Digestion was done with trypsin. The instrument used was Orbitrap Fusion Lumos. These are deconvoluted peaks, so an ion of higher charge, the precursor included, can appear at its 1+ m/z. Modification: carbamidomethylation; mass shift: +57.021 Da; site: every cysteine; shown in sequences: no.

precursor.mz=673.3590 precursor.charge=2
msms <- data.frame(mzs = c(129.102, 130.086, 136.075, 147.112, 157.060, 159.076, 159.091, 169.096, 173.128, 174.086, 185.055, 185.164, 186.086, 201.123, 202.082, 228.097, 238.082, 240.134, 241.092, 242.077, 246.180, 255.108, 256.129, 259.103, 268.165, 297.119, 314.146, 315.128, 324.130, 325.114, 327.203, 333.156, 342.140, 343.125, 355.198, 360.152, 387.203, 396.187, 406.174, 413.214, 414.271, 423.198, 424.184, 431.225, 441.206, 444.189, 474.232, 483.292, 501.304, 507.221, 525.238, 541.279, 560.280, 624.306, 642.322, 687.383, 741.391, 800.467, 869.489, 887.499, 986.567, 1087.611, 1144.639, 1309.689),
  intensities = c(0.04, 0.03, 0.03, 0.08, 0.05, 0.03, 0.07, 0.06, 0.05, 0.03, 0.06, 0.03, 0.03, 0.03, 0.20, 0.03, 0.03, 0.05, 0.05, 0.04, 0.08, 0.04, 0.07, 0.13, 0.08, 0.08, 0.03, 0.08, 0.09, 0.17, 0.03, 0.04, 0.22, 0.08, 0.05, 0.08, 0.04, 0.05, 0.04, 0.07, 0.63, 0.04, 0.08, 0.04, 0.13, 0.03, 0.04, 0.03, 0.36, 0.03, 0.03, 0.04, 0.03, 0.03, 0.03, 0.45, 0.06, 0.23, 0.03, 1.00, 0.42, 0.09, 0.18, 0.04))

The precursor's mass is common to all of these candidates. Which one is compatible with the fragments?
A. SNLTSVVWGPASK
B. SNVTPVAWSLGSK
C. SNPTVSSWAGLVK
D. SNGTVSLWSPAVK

Answer D: SNGTVSLWSPAVK.

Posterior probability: 99%
Annotated peaks: 147.112 = y1 | 246.180 = y2 | 414.271 = y4 | 501.304 = y5 | 687.383 = y6 | 800.467 = y7 | 887.499 = y8 | 986.567 = y9 | 1087.611 = y10 | 1144.639 = y11 | 202.082 = b2 | 259.103 = b3 | 360.152 = b4 | 129.102 = y1-H2O | 130.086 = y1-NH3 | 483.292 = y5-H2O | 869.489 = y8-H2O | 185.055 = b2-NH3 | 241.092 = b3-H2O | 242.077 = b3-NH3 | 342.140 = b4-H2O | 343.125 = b4-NH3 | 441.206 = b5-H2O | 174.086 = a2 | 159.076 = GT internal | 169.096 = PA internal | 173.128 = TV-CO internal | 201.123 = TV internal | 256.129 = SPA internal | 268.165 = PAV internal | 355.198 = SPAV internal | 387.203 = SLW internal | 474.232 = SLWS internal | 159.091 = W immonium